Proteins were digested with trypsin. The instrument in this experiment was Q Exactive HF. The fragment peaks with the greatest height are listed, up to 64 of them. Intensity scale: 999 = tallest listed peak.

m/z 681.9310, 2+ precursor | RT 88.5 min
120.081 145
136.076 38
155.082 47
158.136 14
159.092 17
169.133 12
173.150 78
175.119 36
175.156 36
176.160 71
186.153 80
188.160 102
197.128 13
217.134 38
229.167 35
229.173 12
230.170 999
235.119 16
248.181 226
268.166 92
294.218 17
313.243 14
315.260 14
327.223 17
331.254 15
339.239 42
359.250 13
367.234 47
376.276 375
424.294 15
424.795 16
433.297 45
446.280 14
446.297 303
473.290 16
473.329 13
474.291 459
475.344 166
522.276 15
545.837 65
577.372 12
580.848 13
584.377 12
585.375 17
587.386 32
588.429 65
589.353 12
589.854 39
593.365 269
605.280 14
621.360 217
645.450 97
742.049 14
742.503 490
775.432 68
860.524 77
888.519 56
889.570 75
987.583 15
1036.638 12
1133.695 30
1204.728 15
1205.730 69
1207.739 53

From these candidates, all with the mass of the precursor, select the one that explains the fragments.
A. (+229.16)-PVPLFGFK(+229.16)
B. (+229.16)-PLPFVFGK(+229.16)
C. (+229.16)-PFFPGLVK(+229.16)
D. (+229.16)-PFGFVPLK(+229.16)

(C)
The b and y ion matches total 4 for A, 5 for B, 13 for C and 6 for D.

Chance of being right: 0.99
Peaks accounted for: {"y1": 376.276, "y2": 475.344, "y3": 588.429, "y4": 645.450, "y5": 742.503, "y6": 889.570, "y7": 1036.638, "b1": 327.223, "b2": 474.291, "b3": 621.360, "b5": 775.432, "b6": 888.519, "b7": 987.583, "y1-NH3": 359.250, "a2": 446.297, "a3": 593.365, "a6": 860.524, "internal-PG": 155.082, "internal-PGL": 268.166, "internal-PGLV": 367.234, "imm. F": 120.081, "whole tag": 230.170}